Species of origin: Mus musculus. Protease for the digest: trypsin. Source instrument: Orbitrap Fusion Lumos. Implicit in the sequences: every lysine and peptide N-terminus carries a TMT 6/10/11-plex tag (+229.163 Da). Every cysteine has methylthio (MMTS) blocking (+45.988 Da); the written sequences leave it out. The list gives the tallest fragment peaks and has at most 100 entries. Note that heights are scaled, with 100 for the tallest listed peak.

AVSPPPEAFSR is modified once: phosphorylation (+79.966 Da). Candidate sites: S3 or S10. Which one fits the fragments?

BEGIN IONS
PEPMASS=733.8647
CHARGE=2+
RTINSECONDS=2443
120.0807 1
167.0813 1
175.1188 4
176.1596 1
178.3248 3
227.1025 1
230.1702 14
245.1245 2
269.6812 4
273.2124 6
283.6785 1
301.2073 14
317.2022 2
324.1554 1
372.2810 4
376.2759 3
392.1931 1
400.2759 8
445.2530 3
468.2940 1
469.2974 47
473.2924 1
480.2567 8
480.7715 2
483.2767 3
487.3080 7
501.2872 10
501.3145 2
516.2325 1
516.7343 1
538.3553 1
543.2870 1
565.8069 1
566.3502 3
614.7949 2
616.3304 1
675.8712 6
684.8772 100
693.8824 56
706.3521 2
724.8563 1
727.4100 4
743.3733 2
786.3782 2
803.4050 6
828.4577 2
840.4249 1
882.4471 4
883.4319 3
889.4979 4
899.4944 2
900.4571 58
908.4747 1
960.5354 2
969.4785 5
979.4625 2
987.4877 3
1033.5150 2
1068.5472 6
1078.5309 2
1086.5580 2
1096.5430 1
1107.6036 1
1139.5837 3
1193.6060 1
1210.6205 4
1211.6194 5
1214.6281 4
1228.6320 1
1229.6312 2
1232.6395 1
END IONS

Supporting ion data: y4 at 480.2567, y7 at 803.4050 and y8 at 900.4571. Fit: S3, not S10. The modification is assigned to S3: AVS(+79.97)PPPEAFSR.

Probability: 99%
Identified fragments:
F immonium: 120.0807
y1: 175.1188
int. PE: 227.1025
intact tag: 230.1702
y2-NH3: 245.1245
a1: 273.2124
b1: 301.2073
int. PPE: 324.1554
a2: 372.2810
y3-NH3: 392.1931
b2: 400.2759
b3-H3PO4: 469.2974
y4: 480.2567
b4-H3PO4: 566.3502
precursor-H3PO4^2+: 684.8772
y6: 706.3521
precursor-H2O^2+: 724.8563
b5-H2O: 743.3733
y7-NH3: 786.3782
y7: 803.4050
b6-H2O: 840.4249
y8-H2O: 882.4471
y8-NH3: 883.4319
b7-H3PO4: 889.4979
y8: 900.4571
b8-H3PO4: 960.5354
y10-H3PO4: 1068.5472
b9-H3PO4: 1107.6036